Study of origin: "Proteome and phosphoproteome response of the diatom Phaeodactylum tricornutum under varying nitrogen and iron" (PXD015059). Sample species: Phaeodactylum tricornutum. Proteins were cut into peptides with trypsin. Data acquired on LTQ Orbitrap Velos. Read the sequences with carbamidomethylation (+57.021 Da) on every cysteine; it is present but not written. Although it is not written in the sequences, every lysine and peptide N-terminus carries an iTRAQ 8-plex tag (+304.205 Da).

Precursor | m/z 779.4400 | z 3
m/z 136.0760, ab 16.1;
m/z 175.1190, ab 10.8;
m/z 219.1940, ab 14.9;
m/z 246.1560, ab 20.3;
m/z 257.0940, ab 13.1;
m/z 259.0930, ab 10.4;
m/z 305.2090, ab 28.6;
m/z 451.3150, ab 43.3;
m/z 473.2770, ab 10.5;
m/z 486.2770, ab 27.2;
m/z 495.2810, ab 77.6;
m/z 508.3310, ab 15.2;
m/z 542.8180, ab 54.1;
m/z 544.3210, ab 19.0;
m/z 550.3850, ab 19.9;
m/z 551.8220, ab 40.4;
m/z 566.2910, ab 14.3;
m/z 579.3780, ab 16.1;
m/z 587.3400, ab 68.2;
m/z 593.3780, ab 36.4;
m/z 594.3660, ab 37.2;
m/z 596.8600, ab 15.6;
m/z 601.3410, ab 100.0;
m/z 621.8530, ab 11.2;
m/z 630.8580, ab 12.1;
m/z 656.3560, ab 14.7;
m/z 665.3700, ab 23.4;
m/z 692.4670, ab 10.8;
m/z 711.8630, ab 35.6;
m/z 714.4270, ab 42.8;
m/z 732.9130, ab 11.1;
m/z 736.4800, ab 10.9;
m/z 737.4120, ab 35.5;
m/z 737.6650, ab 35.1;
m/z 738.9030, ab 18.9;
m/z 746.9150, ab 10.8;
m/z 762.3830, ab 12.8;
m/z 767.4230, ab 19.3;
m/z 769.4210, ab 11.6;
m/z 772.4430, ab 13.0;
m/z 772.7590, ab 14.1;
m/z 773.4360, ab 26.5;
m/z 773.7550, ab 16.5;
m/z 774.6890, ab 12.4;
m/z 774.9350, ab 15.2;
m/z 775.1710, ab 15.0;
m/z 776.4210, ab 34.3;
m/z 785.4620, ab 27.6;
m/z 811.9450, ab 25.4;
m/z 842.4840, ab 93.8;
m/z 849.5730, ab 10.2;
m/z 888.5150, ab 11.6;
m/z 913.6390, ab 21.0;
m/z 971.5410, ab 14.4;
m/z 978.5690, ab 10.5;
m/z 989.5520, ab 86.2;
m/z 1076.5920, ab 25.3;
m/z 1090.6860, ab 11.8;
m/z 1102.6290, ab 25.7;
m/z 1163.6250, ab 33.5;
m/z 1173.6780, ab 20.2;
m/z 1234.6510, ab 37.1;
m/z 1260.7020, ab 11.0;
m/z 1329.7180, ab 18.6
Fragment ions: 175.1190 is y1 | 246.1560 is y2 | 473.2770 is y4 | 495.2810 is y10 2+ | 544.3210 is y5 | 601.3410 is y6 | 665.3700 is y14-H2O 2+ | 714.4270 is y7 | 773.4360 is p-H2O 3+ | 773.7550 is p-NH3 3+ | 785.4620 is y8 | 842.4840 is y9 | 888.5150 is b5 | 971.5410 is b6-H2O | 989.5520 is b6 | 1076.5920 is y11 | 1102.6290 is b7 | 1163.6250 is y12 | 1173.6780 is b8 | 1234.6510 is y13 | 1260.7020 is b9 | 1329.7180 is b10-H2O
Potential peptides:
1. QVELNTIASSFGALGAQVAR (0.90)
Error: +7.7 ppm; Explained intensity: 45%; Backbone bonds with an ion: 14 of 19; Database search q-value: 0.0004; From protein: Glutathione synthetase (gshB, B5Y5J7); Protein positions: 206-225